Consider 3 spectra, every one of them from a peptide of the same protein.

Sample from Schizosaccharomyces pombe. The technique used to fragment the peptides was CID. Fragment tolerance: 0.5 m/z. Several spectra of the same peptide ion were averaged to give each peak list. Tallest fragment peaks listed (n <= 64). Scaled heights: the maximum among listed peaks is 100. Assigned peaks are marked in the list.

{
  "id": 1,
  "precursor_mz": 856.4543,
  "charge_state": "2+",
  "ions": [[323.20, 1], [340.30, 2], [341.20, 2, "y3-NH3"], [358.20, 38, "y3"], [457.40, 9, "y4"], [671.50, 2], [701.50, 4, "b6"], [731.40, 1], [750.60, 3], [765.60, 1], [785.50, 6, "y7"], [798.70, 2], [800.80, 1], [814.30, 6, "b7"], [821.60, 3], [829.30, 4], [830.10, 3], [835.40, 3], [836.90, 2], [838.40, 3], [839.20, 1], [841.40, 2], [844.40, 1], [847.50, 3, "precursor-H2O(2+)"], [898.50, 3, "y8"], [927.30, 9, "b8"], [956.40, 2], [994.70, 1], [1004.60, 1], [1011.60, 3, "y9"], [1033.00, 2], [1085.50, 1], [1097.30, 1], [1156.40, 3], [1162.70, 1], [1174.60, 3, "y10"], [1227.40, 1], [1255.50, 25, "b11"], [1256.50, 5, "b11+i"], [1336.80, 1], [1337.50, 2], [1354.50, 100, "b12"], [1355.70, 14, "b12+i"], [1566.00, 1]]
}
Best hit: Q[-17.0265]NIAQYLINDVVPNK (prob. 99%)

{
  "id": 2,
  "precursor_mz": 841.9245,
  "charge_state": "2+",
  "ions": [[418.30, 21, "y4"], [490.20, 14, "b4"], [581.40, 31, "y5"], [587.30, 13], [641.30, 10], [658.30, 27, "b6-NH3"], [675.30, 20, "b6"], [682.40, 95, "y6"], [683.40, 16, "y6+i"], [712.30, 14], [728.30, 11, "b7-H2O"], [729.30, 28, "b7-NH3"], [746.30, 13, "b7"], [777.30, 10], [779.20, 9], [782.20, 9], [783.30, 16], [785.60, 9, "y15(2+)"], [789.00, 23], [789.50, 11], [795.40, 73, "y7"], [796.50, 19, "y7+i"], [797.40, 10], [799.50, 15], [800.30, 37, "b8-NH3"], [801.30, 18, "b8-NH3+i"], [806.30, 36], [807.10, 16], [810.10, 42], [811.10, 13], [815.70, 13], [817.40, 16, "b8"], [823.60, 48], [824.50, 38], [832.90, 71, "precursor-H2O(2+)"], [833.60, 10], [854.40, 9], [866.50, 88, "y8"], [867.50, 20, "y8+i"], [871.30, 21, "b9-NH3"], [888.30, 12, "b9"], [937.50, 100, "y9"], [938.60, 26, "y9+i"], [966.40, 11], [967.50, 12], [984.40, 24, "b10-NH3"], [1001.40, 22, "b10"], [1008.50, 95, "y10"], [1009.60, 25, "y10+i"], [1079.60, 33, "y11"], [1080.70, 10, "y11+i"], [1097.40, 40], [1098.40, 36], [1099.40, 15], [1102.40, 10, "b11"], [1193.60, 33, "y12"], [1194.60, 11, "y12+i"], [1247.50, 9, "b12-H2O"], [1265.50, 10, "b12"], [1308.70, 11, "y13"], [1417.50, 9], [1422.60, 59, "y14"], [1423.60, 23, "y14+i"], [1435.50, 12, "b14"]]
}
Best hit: LM[+15.9949]NDNAAAALTYGITK (prob. 99%)

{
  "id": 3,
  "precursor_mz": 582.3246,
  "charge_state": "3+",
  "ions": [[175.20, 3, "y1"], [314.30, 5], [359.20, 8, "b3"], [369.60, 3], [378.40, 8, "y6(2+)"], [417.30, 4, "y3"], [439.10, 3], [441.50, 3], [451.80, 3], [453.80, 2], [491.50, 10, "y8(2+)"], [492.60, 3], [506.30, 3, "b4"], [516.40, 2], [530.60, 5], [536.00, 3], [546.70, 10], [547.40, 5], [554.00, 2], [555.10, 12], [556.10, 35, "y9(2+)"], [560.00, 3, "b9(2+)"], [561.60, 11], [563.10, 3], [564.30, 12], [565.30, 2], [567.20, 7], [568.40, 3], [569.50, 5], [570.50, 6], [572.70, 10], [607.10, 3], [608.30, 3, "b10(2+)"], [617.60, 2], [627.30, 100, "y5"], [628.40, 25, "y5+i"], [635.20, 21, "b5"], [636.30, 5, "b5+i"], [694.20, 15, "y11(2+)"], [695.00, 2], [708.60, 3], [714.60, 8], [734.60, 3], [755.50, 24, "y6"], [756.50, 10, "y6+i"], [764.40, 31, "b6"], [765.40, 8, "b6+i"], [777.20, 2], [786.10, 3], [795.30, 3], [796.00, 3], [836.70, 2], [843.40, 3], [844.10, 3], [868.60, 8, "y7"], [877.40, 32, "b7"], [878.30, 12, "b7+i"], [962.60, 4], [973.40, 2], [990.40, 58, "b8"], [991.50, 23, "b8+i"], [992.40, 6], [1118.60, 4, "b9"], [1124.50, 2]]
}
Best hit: RSDFEELIKPLLER (prob. 99%)

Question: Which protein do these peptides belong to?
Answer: Heat shock protein homolog pss1 (pss1, O59838).

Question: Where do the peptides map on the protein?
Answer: LMNDNAAAALTYGITK (174-189), RSDFEELIKPLLER (305-318), QNIAQYLINDVVPNK (462-476).

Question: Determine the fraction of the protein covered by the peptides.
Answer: 45 of 720 residues, which is 6%.